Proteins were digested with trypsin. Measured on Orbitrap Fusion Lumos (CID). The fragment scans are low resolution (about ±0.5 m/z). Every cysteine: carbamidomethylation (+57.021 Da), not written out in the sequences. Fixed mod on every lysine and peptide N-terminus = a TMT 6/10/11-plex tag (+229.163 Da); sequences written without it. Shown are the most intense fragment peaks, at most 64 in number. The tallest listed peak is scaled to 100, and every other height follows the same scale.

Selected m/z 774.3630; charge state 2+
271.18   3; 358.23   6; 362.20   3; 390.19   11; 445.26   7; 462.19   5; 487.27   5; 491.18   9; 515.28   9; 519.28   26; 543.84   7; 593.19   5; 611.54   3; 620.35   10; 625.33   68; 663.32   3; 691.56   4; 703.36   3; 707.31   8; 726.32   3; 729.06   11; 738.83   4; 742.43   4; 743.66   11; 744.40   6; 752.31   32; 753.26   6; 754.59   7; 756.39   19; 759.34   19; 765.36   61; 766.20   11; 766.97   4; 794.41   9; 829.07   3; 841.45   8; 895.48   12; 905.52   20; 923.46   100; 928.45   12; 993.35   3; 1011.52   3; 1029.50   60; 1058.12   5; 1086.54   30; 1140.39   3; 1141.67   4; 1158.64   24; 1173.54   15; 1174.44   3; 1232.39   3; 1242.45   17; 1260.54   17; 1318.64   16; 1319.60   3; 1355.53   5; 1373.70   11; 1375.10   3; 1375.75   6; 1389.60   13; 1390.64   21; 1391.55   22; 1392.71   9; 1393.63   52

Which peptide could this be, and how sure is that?
CETSSEYSSLR
Certainty: confident, 99%

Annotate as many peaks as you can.
y4 462.19, y5 625.33, y7 841.45, y8 928.45, y9 1029.50, y9^2+ 515.28, y10 1158.64, b1 390.19, b2 519.28, b3 620.35, b4 707.31, b5 794.41, b6 923.46, b7 1086.54, b8 1173.54, b9 1260.54, b10 1373.70, y2-NH3 271.18, y3-NH3 358.23, y4-NH3 445.26, y9-H2O 1011.52, b6-H2O 905.52, b9-H2O 1242.45, b10-H2O 1355.53, a1 362.20, a2 491.18, a6 895.48, parent-H2O^2+ 765.36, b8 iso1 1174.44